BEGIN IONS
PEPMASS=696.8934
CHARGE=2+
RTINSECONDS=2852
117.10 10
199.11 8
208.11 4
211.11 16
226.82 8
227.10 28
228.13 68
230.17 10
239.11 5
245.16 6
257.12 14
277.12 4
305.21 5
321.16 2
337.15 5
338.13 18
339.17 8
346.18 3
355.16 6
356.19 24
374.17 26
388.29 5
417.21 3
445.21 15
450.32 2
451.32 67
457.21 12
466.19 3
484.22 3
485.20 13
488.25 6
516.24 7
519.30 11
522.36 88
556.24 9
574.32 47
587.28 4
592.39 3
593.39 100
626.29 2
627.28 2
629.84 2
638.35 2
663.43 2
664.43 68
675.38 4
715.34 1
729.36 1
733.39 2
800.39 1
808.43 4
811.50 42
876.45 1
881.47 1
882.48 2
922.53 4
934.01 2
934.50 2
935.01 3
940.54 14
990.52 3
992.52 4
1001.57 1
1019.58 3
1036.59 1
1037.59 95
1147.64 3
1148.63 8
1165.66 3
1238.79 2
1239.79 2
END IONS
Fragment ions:
- y1+, 451.32
- y2+, 522.36
- y3+, 593.39
- y4+, 664.43
- y5+, 811.50
- y6+, 940.54
- y7+, 1037.59
- y7++, 519.30
- y8+, 1165.66
- b2+, 228.13
- b3+, 356.19
- b6+, 729.36
- b7+, 800.39
- y6-H2O+, 922.53
- y7-H2O+, 1019.58
- y8-H2O+, 1147.64
- y8-NH3+, 1148.63
- y8-H2O++, 574.32
- y9-H2O++, 638.35
- b2-NH3+, 211.11
- b3-NH3+, 339.17
- internal PE-CO, 199.11
- internal PE, 227.10
- internal QQ, 257.12
- internal EF, 277.12
- internal QPE-H2O, 337.15
- internal QPE, 355.16
- internal PEF, 374.17
- internal PEFA, 445.21
- internal PEFAA, 516.24
- internal PEFAAA, 587.28
- intact tag, 305.21
Potential peptides: {"VQQPEFAAAK(tmtpro)": 0.99}
Formula: C57[13C]7H102N14[15N]2O18
Error: -0.8 ppm
Explained intensity: 82%
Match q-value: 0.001

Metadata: The proteins underwent trypsin digestion. Acquisition was done on Orbitrap Fusion Lumos.